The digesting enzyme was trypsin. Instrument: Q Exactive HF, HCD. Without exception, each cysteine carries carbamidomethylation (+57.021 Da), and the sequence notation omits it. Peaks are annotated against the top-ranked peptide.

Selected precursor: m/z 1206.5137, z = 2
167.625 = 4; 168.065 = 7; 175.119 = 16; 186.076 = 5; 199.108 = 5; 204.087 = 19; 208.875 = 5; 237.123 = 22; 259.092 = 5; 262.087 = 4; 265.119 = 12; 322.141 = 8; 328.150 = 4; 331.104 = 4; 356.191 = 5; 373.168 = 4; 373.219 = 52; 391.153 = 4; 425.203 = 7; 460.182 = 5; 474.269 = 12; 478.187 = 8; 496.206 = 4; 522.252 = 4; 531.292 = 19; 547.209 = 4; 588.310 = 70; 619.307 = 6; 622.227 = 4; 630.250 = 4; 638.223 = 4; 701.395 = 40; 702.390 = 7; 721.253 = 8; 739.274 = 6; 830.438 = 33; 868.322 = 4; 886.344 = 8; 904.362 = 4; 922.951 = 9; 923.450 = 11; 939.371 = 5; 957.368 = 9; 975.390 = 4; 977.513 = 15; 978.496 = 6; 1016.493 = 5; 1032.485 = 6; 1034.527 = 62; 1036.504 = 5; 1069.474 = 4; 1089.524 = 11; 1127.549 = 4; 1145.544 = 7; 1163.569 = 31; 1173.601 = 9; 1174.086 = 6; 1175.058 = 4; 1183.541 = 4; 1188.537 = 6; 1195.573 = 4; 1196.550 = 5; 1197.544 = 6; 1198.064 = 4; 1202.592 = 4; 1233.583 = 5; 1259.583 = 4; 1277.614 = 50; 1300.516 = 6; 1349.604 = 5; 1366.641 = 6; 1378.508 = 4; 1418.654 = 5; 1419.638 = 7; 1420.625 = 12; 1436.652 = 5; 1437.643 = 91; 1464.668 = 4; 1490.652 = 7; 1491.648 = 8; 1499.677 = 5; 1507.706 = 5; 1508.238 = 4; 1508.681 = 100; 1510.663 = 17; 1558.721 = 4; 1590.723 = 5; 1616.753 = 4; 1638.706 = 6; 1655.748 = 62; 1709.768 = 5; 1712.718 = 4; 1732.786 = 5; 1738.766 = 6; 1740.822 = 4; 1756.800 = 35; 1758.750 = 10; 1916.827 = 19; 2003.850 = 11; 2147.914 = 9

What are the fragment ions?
{"1508.681": "y14", "1437.643": "y13", "588.310": "y6", "1655.748": "y15", "1034.527": "y10", "373.219": "y3", "1277.614": "y12", "701.395": "y7", "1756.800": "y16", "830.438": "y8", "1163.569": "y11", "237.123": "a2", "1916.827": "y17", "531.292": "y5", "175.119": "y1", "977.513": "y9", "265.119": "b2", "1420.625": "y13-NH3", "474.269": "y4", "2003.850": "y18", "2147.914": "y20", "957.368": "b9-H2O", "1491.648": "y14-NH3", "886.344": "b8-H2O", "322.141": "b3", "1419.638": "y13-H2O", "739.274": "b7-H2O", "199.108": "internal-TP", "356.191": "y3-NH3", "638.223": "b6-H2O", "904.362": "b8", "1378.508": "b12", "262.087": "internal-CT", "496.206": "b5", "975.390": "b9"}

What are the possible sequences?
#1 TYGSSCTFACNEGFELGGTPTR (high)

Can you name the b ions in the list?
b2, b3, b5, b8, b9 and b12.